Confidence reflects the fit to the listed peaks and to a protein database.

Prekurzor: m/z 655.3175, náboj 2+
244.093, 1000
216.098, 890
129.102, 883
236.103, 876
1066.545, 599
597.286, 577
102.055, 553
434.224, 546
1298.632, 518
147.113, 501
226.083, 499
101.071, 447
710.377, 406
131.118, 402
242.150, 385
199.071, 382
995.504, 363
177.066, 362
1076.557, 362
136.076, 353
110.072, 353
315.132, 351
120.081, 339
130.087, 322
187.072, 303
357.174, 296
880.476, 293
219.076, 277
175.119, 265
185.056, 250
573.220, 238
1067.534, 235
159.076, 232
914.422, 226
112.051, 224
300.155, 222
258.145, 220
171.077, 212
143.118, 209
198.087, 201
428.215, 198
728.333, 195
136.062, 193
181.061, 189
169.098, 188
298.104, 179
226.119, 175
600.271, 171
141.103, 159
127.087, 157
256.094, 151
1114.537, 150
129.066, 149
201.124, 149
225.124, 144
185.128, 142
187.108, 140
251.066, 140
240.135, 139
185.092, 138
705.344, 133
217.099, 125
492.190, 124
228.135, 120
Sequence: NEADGLIYSAEK
Reliability: secure
Modified residues: none; Molecular formula: C56H88N14O22; Error: +0.5 ppm; From protein: Uncharacterized protein (D9Q98_008213, A0A9D4TG76); Residues: 571-582; Protein's organism: Chlorella vulgaris; Measured neutral mass: 1308.620 Da
Peak annotations:
244.093, 1000 b2
216.098, 890 a2
129.102, 883 y1-H2O
236.103, 876 ?
1066.545, 599 y10
597.286, 577 y5
102.055, 553 imm. E
434.224, 546 y4
1298.632, 518 ?
147.113, 501 y1
226.083, 499 b2-H2O
101.071, 447 ?
710.377, 406 y6
131.118, 402 ?
242.150, 385 ?
199.071, 382 ?
995.504, 363 y9
177.066, 362 ?
1076.557, 362 ?
136.076, 353 imm. Y
110.072, 353 ?
315.132, 351 b3
120.081, 339 ?
130.087, 322 y1-NH3
187.072, 303 ?
357.174, 296 int. ADGL
880.476, 293 y8
219.076, 277 ?
175.119, 265 ?
185.056, 250 ?
573.220, 238 ?
1067.534, 235 ?
159.076, 232 ?
914.422, 226 ?
112.051, 224 ?
300.155, 222 ?
258.145, 220 y2-H2O
171.077, 212 ?
143.118, 209 ?
198.087, 201 ?
428.215, 198 ?
728.333, 195 ?
136.062, 193 ?
181.061, 189 ?
169.098, 188 ?
298.104, 179 b3-NH3
226.119, 175 ?
600.271, 171 ?
141.103, 159 ?
127.087, 157 ?
256.094, 151 ?
1114.537, 150 ?
129.066, 149 ?
201.124, 149 ?
225.124, 144 ?
185.128, 142 ?
187.108, 140 ?
251.066, 140 ?
240.135, 139 ?
185.092, 138 ?
705.344, 133 ?
217.099, 125 a2+i
492.190, 124 ?
228.135, 120 ?

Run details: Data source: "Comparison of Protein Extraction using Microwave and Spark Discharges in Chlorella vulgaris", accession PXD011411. Sample species: Chlorella vulgaris. Sample conditions: material: whole cells; treatment: spark discharge; extract: pellet; time: directly processed. Enzyme: trypsin. Setup: Q Exactive, HCD.